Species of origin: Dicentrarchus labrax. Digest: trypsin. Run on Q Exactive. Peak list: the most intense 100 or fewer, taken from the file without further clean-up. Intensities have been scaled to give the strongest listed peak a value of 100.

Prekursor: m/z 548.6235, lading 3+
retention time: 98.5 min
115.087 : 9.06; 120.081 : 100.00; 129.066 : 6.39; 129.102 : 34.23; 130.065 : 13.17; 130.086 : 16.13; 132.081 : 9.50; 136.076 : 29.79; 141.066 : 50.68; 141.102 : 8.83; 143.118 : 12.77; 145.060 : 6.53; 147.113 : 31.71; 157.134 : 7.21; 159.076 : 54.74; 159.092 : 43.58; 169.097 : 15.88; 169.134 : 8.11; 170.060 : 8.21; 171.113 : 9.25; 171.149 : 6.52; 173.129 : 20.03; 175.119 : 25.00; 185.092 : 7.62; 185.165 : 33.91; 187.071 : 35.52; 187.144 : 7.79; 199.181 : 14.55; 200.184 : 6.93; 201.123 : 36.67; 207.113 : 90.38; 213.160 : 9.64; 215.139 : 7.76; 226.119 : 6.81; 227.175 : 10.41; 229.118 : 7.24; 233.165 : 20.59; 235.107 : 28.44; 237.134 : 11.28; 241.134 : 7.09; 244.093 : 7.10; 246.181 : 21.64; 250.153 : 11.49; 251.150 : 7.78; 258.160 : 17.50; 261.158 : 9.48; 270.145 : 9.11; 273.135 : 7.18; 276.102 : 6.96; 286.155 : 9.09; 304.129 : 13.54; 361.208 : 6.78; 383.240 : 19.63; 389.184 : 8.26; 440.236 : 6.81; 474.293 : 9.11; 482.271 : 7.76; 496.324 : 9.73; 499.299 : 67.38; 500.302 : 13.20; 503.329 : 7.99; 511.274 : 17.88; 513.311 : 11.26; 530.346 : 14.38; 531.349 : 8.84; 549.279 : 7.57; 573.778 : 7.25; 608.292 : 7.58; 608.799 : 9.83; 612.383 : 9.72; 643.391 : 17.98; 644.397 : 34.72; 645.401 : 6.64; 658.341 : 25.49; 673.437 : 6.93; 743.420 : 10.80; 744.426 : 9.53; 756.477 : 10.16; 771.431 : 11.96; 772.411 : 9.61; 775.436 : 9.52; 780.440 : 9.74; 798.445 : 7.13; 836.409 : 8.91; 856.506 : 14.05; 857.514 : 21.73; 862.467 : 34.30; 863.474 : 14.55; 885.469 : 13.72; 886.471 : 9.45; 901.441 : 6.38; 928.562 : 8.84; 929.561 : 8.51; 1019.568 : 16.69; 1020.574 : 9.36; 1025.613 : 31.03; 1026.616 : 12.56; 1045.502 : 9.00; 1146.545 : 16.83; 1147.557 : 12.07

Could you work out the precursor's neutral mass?
1642.849 Da [(m/z − 1.00728) × 3].

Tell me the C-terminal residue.
Arginine, R.

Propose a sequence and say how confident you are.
{"DATSIHYLMLPQVR": 0.99}

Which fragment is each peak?
136.076 = immonium Y | 159.076 = a2 | 175.119 = y1 | 187.071 = b2 | 250.153 = y4^2+ | 482.271 = y4-NH3 | 499.299 = y4 | 500.302 = y4 isotope | 612.383 = y5 | 743.420 = y6 | 744.426 = y6 isotope | 856.506 = y7 | 901.441 = b8 | 1019.568 = y8 | 1020.574 = y8 isotope

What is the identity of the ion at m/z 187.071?
The ion observed at m/z 187.071 is b2. It represents the first 2 residues (DA), charge 1+.

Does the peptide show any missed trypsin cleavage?
There are none.